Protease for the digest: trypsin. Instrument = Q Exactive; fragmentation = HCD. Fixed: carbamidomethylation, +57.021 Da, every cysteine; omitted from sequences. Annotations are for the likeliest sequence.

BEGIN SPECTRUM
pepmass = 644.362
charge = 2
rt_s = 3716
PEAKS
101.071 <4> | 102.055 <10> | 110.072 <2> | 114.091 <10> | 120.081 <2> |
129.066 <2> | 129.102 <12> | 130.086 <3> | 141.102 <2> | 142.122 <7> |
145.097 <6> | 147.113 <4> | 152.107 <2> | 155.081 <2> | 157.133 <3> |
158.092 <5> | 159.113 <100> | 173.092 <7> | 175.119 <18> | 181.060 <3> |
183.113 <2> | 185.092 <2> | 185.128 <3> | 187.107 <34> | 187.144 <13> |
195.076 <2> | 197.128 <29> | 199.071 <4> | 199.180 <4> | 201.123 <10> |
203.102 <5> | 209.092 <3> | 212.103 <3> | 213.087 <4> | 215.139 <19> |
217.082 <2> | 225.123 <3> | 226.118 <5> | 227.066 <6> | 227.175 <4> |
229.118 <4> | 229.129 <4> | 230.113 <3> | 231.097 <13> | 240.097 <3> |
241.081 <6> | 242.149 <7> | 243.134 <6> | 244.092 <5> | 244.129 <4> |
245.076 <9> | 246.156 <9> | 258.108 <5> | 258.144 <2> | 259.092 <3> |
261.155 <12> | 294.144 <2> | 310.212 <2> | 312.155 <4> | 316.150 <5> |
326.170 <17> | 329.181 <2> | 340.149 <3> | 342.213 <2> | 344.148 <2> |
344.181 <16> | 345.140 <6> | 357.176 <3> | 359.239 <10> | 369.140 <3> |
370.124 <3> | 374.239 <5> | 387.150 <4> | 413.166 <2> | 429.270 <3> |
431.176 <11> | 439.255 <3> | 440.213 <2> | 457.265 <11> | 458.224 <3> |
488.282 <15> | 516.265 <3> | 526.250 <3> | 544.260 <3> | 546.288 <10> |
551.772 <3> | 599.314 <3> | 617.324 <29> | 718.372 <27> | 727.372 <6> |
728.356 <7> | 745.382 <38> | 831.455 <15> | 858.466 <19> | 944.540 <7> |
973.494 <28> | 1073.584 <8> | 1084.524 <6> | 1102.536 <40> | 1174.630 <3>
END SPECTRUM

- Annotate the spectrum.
  y1+ 147.113
y2+ 261.155
y3+ 374.239
y5+ 546.288
y6+ 617.324
y7+ 718.372
y8+ 831.455
y9+ 944.540
y10+ 1073.584
y11+ 1174.630
b2+ 215.139
b3+ 344.181
b4+ 457.265
y1-H2O+ 129.102
y1-NH3+ 130.086
y2-NH3+ 244.129
y6-H2O+ 599.314
b2-H2O+ 197.128
b3-H2O+ 326.170
b4-H2O+ 439.255
a2+ 187.144
a4+ 429.270
TAG-H2O internal 212.103
TAG internal 230.113
AGD internal 244.092
TAGD internal 345.140
AGDI internal 357.176
immonium E 102.055

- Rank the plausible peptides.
  - ITELITAGDINK (0.99)
Likely co-fragmented peptide: SVEDIQEELAR (2+), giving y1+ 175.119, b2+ 187.107, y2+ 246.156, b3+ 316.150, y3+ 359.239, b4+ 431.176, y4+ 488.282, b5+ 544.260, y6+ 745.382, y7+ 858.466, y8+ 973.494, y9+ 1102.536